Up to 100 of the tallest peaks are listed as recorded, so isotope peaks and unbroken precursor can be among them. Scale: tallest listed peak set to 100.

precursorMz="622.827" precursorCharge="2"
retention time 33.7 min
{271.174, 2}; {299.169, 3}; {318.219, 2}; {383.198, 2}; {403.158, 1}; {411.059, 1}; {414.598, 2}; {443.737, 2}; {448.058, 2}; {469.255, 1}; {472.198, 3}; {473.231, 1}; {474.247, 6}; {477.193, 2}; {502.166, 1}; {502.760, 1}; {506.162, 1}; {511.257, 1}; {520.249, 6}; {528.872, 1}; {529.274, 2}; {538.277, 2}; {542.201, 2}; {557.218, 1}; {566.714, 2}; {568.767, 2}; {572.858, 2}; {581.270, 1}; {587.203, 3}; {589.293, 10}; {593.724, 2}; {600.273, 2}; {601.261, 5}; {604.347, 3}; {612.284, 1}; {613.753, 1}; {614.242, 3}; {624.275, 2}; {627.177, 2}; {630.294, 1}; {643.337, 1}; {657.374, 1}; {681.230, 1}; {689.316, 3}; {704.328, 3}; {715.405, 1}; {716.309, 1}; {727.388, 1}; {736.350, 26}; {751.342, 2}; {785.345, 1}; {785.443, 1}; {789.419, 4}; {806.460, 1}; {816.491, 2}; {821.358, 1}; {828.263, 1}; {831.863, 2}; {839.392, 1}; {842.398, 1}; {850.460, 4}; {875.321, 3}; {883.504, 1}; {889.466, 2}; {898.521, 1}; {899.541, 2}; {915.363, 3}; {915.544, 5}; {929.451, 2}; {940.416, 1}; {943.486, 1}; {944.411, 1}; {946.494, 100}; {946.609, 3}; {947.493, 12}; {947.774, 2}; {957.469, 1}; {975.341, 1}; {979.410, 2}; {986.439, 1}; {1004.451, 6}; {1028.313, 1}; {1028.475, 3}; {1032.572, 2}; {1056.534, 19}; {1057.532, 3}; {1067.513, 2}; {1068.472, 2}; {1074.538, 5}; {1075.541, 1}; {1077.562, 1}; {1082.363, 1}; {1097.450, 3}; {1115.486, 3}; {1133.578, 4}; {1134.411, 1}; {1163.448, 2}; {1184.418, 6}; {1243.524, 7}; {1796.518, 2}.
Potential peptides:
- GLQPLFDDALR [0.99]
Mods: none
Molecular formula: C56H89N15O17
Calculated mass: 1243.6561 Da
Bond coverage: 5 of 10
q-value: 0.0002
From protein: Bromodomain and PHD finger-containing protein (PDIGIT_LOCUS9092, A0A9W4XLH5)
Order not shown by the fragments: G1-L2, P4-L5, D7-A9, L10-R11
Interpreted peaks:
589.293 → y5
736.350 → y6
946.494 → y8
1074.538 → y9
299.169 → b3
957.469 → b9
929.451 → y8-17
1056.534 → y9-18
529.274 → y9-17(2+)
940.416 → b9-17
271.174 → a3
947.493 → y8 13C
1057.532 → y9-18 13C
1075.541 → y9 13C

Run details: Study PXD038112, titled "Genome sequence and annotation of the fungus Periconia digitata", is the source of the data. The sample was sourced from Periconia digitata. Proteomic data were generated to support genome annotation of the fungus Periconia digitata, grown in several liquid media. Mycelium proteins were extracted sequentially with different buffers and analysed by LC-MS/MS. Recorded for this sample: strain: Y3 (CNCM I-4278); material: mycelium. The peptides result from digestion with trypsin. The mass spectrometer used for acquisition was timsTOF Pro.